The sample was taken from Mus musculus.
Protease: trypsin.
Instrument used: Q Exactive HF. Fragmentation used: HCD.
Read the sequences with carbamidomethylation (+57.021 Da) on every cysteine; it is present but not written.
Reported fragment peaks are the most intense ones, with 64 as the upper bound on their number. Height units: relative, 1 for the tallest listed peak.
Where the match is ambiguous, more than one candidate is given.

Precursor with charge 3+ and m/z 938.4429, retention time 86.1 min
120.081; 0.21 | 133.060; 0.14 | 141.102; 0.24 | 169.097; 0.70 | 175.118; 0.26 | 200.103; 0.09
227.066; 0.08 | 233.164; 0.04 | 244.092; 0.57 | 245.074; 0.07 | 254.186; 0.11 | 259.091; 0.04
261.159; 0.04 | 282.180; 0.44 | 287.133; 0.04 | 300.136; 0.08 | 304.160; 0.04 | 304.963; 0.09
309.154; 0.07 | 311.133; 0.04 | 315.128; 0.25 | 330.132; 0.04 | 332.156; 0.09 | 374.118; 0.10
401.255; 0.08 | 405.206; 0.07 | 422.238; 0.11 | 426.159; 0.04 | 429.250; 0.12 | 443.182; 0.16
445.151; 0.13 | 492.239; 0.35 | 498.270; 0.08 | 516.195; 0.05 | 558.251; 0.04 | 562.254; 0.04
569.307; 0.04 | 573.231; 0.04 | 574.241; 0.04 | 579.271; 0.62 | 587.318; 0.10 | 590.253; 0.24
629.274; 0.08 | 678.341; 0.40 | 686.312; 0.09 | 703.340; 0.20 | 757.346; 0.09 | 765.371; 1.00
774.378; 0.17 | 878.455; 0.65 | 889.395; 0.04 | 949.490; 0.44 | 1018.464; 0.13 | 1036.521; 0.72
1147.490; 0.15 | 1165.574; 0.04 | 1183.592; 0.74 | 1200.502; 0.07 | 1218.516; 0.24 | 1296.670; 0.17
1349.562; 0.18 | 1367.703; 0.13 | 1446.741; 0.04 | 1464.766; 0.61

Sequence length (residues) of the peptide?
Residues: 26.

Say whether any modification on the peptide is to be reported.
No modification to report.

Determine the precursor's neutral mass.
Mass (neutral) 2812.307 Da, computed as (m/z − 1.00728) × 3.

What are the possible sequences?
DQAQFLADEEAMPALFSALSVSSTER
ID confidence: firm

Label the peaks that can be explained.
mz,ion
120.08,immonium F
141.10,int(PA-CO)
169.10,int(PA)
175.12,y1+
200.10,int(QA)
227.07,b2-NH3+
233.16,int(FL-CO)
244.09,b2+
245.07,int(DE)
259.09,int(EE)
261.16,int(FL)
282.18,int(PAL)
287.13,a3+
300.14,int(AMP)
304.16,y2+
315.13,b3+
374.12,int(DEE)
405.21,y3+
426.16,b4-NH3+
429.25,int(PALF)
443.18,b4+
492.24,y4+
573.23,b5-NH3+
579.27,y5+
587.32,int(PALFSA)
590.25,b5+
678.34,y6+
686.31,b6-NH3+
703.34,b6+
757.35,b7-NH3+
765.37,y7+
774.38,b7+
878.46,y8+
889.40,b8+
949.49,y9+
1036.52,y10+
1147.49,b10+
1165.57,y11-H2O+
1183.59,y11+
1200.50,b11-H2O+
1218.52,b11+
1296.67,y12+
1349.56,b12+
1367.70,y13+
1446.74,y14-H2O+
1464.77,y14+

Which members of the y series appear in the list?
y1, y2, y3, y4, y5, y6, y7, y8, y9, y10, y11, y12, y13 and y14.

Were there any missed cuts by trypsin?
The peptide contains none.

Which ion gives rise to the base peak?
mz=765.371; ion=y7+; description=the last 7 residues (SVSSTER), charge 1+

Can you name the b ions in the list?
b2, b3, b4, b5, b6, b7, b8, b10, b11 and b12.